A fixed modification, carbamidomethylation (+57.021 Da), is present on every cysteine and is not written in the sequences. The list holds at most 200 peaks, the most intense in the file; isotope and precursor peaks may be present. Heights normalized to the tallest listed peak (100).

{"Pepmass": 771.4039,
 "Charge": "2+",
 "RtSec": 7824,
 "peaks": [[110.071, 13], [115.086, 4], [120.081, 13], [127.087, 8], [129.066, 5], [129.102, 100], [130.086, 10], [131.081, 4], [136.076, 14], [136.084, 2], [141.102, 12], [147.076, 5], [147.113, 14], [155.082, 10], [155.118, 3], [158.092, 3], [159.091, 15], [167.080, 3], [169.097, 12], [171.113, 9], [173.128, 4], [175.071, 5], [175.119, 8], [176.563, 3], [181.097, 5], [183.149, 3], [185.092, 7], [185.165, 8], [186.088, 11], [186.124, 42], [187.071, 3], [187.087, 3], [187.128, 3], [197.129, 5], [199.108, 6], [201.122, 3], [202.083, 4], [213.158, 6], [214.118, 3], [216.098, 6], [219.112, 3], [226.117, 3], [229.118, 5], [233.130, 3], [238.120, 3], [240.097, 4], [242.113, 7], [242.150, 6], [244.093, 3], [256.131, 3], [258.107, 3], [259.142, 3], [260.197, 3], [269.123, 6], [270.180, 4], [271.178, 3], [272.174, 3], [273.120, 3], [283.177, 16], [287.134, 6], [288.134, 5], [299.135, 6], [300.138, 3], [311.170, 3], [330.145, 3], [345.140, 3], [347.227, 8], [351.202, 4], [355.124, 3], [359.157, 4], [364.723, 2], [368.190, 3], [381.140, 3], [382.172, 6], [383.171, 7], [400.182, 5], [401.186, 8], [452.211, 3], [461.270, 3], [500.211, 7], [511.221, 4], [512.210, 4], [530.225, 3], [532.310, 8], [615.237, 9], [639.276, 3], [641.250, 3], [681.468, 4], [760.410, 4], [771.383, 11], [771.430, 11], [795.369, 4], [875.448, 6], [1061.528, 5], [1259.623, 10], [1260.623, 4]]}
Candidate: PGKPTWDDLANSLK
Confidence: 0.99
Other contenders: -
Intensity explained: 33% | Bonds covered: 9 of 13 | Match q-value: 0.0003 | Neutral mass: 1540.793 Da | Termini: one end was not made by the enzyme | Order not shown by the fragments: P1-G2, P4-T5, D7-L9
Peak labels:
- 147.11: y1
- 260.20: y2
- 347.23: y3
- 461.27: y4
- 532.31: y5
- 875.45: y8
- 1061.53: y9
- 1259.62: y11
- 155.08: b2
- 283.18: b3
- 129.10: y1-H2O
- 130.09: y1-NH3
- 127.09: a2
- 159.09: immonium W
- 1260.62: y11 isotope

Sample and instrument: Sample from Chlamydomonas reinhardtii. Proteins were subjected to digestion with trypsin. Data were collected with HCD fragmentation on Q Exactive HF.